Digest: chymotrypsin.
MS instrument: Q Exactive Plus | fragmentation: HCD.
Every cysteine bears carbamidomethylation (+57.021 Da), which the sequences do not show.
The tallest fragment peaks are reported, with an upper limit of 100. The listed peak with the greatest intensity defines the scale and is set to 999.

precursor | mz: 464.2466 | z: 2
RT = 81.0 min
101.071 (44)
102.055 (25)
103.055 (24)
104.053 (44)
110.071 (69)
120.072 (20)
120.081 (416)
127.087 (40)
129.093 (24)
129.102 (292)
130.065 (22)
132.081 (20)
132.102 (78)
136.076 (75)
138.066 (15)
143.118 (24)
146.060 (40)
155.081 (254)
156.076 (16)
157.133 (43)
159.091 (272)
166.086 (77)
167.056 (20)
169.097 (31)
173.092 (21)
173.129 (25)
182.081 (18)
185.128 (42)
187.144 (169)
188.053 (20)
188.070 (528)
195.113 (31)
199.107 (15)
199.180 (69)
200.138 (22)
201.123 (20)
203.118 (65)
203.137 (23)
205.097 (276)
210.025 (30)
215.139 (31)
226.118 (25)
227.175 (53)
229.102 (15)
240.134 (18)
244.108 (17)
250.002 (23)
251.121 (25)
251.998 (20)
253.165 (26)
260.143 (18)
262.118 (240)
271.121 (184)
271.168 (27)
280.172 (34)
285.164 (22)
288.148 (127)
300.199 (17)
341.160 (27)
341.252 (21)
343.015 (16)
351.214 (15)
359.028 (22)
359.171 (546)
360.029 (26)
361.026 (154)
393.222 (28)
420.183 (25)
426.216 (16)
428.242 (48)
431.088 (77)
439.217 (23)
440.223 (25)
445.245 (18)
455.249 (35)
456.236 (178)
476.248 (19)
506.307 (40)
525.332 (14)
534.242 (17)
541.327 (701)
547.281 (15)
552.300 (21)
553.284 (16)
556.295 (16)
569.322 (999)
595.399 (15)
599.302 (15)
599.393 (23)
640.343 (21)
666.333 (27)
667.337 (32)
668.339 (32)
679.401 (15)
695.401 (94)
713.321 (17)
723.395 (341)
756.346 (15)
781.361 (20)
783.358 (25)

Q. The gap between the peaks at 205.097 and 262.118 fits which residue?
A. Peak-to-peak difference 57.021; matches glycine (G), residue mass 57.021.

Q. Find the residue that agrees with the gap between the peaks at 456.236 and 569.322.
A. A gap of 113.086 fits leucine or isoleucine (L/I), residue mass 113.084.

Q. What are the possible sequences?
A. MRPALPGW
Posterior probability: 0.99
Not ruled out: none found

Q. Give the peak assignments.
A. [(205.097, "y1"), (262.118, "y2"), (359.171, "y3"), (640.343, "y6"), (288.148, "b2"), (456.236, "b4"), (569.322, "b5"), (285.164, "b5^2"), (723.395, "b7"), (244.108, "y2-H2O"), (341.160, "y3-H2O"), (271.121, "b2-NH3"), (552.300, "b5-NH3"), (428.242, "a4"), (541.327, "a5"), (695.401, "a7"), (127.087, "int. PG-CO"), (155.081, "int. PG"), (157.133, "int. AL-CO"), (169.097, "int. PA"), (185.128, "int. AL"), (104.053, "M immonium"), (159.091, "W immonium")]

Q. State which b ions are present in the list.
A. b2, b4, b5 and b7.

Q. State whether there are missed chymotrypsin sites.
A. Count: 0.

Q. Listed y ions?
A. y1, y2, y3 and y6.

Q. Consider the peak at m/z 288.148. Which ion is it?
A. The ion observed at m/z 288.148 is b2. It represents the first 2 residues (MR), charge 1+.